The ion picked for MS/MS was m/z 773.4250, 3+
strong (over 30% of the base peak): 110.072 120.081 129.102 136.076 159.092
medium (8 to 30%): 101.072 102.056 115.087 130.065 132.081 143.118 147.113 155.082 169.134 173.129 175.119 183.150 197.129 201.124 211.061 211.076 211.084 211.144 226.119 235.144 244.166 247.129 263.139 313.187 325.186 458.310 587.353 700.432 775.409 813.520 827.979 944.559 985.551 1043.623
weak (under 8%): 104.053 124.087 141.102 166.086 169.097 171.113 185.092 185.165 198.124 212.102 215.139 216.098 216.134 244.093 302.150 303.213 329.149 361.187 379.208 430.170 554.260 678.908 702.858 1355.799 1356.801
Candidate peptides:
* VYNTWLGEPSKVMLLEAVIR (prob. 0.99)
PTMs: none | Elemental formula: C107H172N26O29S | Calculated monoisotopic mass: 2317.2504 Da | Error: +1.2 ppm | Explained intensity: 35% | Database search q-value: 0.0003 | Measured neutral mass: 2317.253 Da | Order not shown by the fragments: V1-Y2, N3-W5, L6-E8, P9-K11, A17-I19
What each peak is:
immonium E 102.056
immonium M 104.053
immonium Y 136.076
immonium W 159.092
y1 175.119
a2 235.144
b2 263.139
internal PSK 313.187
y4 458.310
y5 587.353
y6 700.432
y7 813.520
y15²⁺ 827.979
y8 944.559
y9 1043.623
y12 1355.799
y12+i 1356.801

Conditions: Species of origin: Macrostomum lignano. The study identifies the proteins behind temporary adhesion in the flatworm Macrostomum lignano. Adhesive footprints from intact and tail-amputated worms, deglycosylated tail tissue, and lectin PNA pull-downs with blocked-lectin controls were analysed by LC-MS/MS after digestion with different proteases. Experimental condition: strain: DV1. Protease: trypsin. For these measurements the instrument was Q Exactive and fragmentation was done by HCD.